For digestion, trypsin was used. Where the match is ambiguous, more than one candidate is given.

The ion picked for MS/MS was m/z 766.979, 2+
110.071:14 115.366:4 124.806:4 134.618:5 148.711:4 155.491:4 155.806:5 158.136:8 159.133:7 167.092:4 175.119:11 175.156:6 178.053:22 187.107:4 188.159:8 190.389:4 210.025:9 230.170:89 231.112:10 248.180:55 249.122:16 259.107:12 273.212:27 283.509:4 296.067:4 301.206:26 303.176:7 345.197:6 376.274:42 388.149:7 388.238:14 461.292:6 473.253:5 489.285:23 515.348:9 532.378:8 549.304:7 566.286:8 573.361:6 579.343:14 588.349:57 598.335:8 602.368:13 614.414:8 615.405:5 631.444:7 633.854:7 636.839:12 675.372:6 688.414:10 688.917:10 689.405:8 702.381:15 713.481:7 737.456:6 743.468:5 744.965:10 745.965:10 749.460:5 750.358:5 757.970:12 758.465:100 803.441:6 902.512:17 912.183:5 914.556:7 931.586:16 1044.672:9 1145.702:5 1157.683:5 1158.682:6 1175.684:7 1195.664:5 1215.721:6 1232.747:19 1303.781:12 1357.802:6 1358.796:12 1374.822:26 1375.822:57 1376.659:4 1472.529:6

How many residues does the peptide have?
Its length is 10 residues.

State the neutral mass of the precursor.
M = (m/z − 1.00728) × 2 = 1531.943 Da.

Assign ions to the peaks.
y1 376.27; y2 532.38; y3 631.44; y6 931.59; y7 1044.67; y8++ 573.36; y9 1232.75; b1 301.21; b2 388.24; b3 489.29; b4 602.37; b5 689.41; b6 803.44; b7 902.51; b9 1157.68; b9++ 579.34; y2-NH3 515.35; y3-NH3 614.41; y4-NH3 713.48; y6-NH3 914.56; y9-NH3 1215.72; a1 273.21; a3 461.29; prec-H2O++ 757.97; prec-NH3++ 758.47; whole tag 230.17; b9 isotope 1158.68

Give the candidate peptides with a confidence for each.
- [TMT6plex]-ASTISNVVRK[TMT6plex] - 99%

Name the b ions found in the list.
b1, b2, b3, b4, b5, b6, b7 and b9.

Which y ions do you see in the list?
y1, y2, y3, y6, y7, y8 and y9.